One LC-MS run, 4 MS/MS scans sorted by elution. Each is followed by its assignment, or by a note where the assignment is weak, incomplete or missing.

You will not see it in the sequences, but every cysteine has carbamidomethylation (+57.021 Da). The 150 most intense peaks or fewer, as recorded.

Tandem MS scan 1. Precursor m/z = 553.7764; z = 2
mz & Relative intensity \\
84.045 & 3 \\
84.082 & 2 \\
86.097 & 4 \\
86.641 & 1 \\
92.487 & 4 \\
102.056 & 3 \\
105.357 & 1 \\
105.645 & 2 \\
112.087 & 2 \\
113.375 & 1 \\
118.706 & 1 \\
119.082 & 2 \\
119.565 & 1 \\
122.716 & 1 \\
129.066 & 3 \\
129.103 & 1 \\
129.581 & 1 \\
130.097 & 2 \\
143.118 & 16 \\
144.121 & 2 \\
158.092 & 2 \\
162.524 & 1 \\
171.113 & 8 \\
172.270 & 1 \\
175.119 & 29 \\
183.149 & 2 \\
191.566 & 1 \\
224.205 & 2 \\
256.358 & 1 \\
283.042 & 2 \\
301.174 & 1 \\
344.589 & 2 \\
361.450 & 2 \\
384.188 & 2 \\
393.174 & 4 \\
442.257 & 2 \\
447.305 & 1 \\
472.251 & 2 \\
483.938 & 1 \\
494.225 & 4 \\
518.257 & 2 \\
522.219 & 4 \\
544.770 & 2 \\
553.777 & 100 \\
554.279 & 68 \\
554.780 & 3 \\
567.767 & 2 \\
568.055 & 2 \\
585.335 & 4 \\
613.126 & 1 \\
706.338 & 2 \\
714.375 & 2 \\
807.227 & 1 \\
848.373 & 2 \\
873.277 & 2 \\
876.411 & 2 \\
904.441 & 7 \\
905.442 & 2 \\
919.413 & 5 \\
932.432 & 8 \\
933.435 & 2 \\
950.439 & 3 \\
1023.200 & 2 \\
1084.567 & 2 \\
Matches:
1. AVAEELAPER with a sodium ion in place of a proton (+21.982 Da) (unlocalised): 90%
Fragment ions:
- immonium E-H2O, 84.045
- immonium L/I, 86.097
- immonium E, 102.056
- immonium R-NH3, 112.087
- a2, 143.118
- a2 iso1, 144.121
- y1-NH3, 158.092
- b2, 171.113
- y1, 175.119
- y3-NH3, 384.188
- b4, 393.174
- y4, 472.251
- a5, 494.225
- y9++, 518.257
- b5, 522.219
- parent-H2O++, 544.770
- parent++, 553.777
- parent++ iso1, 554.279
- parent++ iso2, 554.780
- y5, 585.335
- b7, 706.338
- y6, 714.375
- y7-NH3, 848.373
- a9, 904.441
- a9 iso1, 905.442
- y8-NH3, 919.413
- b9, 932.432
- b9 iso1, 933.435

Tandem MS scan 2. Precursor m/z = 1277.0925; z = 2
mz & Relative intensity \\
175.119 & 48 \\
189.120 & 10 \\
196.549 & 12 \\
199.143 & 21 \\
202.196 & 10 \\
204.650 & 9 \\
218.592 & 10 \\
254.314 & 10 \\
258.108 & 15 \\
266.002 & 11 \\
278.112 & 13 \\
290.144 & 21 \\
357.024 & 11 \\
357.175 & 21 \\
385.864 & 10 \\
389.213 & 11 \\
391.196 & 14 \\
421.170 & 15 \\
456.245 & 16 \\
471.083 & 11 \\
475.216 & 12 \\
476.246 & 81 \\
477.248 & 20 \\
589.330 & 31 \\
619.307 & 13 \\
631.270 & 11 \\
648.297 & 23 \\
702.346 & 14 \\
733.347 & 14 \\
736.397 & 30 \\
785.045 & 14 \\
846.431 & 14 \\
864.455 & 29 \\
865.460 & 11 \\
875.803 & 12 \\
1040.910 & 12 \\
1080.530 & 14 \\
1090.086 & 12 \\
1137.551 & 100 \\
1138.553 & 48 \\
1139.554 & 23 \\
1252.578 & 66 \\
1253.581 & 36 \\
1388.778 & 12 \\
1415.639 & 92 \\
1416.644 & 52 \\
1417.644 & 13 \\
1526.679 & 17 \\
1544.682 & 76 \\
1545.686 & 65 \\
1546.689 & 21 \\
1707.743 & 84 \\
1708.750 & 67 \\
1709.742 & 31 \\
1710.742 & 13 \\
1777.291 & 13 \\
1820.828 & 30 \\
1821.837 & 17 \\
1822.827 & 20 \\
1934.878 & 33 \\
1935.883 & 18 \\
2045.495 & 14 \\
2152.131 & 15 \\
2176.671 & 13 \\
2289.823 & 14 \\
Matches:
1. VVAGEYNLYEYDGSEQFISVDR: 75%
Fragment ions:
- y1, 175.119
- b2, 199.143
- EQ internal, 258.108
- YN internal, 278.112
- y2, 290.144
- VAGE internal, 357.175
- y3, 389.213
- YNL internal, 391.196
- AGEY internal, 421.170
- b5, 456.245
- y4, 476.246
- y4 iso1, 477.248
- y5, 589.330
- b6, 619.307
- b7, 733.347
- y6, 736.397
- b8, 846.431
- y7, 864.455
- y7 iso1, 865.460
- y9, 1080.530
- y10, 1137.551
- y10 iso1, 1138.553
- y10 iso2, 1139.554
- y11, 1252.578
- y11 iso1, 1253.581
- y12, 1415.639
- y12 iso1, 1416.644
- y12 iso2, 1417.644
- y13-H2O, 1526.679
- y13, 1544.682
- y13 iso1, 1545.686
- y13 iso2, 1546.689
- y14, 1707.743
- y14 iso1, 1708.750
- y14 iso2, 1709.742
- y14 iso3, 1710.742
- y15, 1820.828
- y15 iso1, 1821.837
- y15 iso2, 1822.827
- y16, 1934.878
- y16 iso1, 1935.883

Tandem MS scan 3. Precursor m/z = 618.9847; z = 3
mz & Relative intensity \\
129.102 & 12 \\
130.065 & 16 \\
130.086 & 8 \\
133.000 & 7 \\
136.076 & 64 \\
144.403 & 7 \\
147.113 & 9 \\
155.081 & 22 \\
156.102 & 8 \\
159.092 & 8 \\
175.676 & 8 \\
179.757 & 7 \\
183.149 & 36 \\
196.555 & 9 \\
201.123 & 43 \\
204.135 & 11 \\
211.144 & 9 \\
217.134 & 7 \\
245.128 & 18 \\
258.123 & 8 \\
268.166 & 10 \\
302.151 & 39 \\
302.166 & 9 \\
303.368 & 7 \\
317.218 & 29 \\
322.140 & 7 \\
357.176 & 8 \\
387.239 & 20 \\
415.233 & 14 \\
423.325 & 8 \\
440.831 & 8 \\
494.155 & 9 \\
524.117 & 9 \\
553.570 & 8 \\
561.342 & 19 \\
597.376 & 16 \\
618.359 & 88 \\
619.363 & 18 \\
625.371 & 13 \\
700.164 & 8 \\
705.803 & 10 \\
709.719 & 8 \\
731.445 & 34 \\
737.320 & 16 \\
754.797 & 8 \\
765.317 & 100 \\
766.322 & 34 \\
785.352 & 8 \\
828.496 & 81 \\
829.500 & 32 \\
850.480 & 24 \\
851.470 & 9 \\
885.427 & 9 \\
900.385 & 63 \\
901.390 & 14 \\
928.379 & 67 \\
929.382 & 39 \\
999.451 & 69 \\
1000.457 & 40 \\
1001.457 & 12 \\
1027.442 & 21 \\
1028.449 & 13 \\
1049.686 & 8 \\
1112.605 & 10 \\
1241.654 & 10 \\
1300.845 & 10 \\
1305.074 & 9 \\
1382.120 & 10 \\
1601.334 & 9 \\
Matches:
1. DIQAWEYVPLGPFLGK, carrying a sodium ion in place of a proton (+21.982 Da) at an undetermined site: 90%
Fragment ions:
- y1-H2O, 129.102
- y1-NH3, 130.086
- immonium Y, 136.076
- y1, 147.113
- GP internal, 155.081
- immonium W, 159.092
- PL-CO internal, 183.149
- a2, 201.123
- y2, 204.135
- PL internal, 211.144
- PF-CO internal, 217.134
- PF internal, 245.128
- AW internal, 258.123
- PLG internal, 268.166
- GPF internal, 302.151
- y3, 317.218
- b3, 357.176
- LGPF internal, 415.233
- y5, 561.342
- PLGPFL internal, 625.371
- y7, 731.445
- a6, 737.320
- b6, 765.317
- b6 iso1, 766.322
- y8, 828.496
- y8 iso1, 829.500
- a7, 900.385
- a7 iso1, 901.390
- b7, 928.379
- b7 iso1, 929.382
- a8, 999.451
- a8 iso1, 1000.457
- a8 iso2, 1001.457
- b8, 1027.442
- b8 iso1, 1028.449
- y11, 1241.654

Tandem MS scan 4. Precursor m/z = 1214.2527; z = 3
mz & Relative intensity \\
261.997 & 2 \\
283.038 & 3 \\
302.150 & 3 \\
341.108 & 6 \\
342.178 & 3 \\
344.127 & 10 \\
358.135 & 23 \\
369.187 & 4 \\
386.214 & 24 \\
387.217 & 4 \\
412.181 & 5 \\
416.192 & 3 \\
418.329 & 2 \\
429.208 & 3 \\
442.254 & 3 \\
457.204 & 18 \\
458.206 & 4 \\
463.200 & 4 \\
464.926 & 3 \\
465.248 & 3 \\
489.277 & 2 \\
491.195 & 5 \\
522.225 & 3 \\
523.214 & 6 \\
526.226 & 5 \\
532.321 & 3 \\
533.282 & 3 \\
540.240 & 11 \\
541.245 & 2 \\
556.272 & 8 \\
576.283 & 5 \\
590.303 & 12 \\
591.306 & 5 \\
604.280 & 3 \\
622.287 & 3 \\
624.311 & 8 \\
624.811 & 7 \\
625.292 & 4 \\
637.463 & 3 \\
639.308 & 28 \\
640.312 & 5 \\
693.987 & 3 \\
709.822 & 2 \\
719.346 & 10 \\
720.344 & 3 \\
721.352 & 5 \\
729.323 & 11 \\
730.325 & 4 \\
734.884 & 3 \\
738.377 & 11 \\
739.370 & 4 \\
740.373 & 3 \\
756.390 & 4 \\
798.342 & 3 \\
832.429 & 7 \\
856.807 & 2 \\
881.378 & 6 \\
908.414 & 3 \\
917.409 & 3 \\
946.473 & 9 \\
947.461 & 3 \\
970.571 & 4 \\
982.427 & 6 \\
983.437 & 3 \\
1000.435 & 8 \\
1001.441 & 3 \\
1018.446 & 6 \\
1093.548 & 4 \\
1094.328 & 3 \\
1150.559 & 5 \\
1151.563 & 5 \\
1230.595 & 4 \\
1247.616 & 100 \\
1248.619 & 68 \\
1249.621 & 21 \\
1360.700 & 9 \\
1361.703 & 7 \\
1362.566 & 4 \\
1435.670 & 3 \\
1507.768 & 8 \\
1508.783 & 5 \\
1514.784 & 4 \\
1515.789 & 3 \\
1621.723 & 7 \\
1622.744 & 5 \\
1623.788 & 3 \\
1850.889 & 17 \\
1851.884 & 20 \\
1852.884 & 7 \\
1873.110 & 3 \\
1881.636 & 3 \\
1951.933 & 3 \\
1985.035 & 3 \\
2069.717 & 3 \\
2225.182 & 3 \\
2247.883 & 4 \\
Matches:
1. DNQVVSIPAGGSLM(ox)DSTTPMDFLPGFNLEGFPNR isolated at M+1: 75%
2. DNQVVSIP(ox)AGGSLMDSTTPMDFLPGFNLEGFPNR isolated at M+1: 15%
Fragment ions (top candidate):
- PGF internal, 302.150
- b3-NH3, 341.108
- NQV internal, 342.178
- PMD internal, 344.127
- b3, 358.135
- y3-NH3, 369.187
- y3, 386.214
- y3 iso1, 387.217
- PGFN internal, 416.192
- a4, 429.208
- b4, 457.204
- b4 iso1, 458.206
- PMDF internal, 491.195
- y4, 533.282
- b5, 556.272
- y5, 590.303
- y5 iso1, 591.306
- PMDFL internal, 604.280
- y11++, 624.311
- y11++ iso1, 624.811
- b6-H2O, 625.292
- y6, 719.346
- y6 iso1, 720.344
- b7-H2O, 738.377
- b7, 756.390
- y7, 832.429
- y8, 946.473
- y9, 1093.548
- y10, 1150.559
- y10 iso1, 1151.563
- y11-NH3, 1230.595
- y11, 1247.616
- y11 iso1, 1248.619
- y11 iso2, 1249.621
- y12, 1360.700
- y12 iso1, 1361.703
- y13, 1507.768
- y13 iso1, 1508.783
- y16, 1850.889
- y16 iso1, 1851.884
- y16 iso2, 1852.884
- y17, 1951.933

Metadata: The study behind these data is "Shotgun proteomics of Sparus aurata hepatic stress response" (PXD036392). Sample: Sparus aurata. Recorded for this sample: material: liver; trial: hypoxia; time: 48 h. Proteins were digested with trypsin. MS instrument: Q Exactive.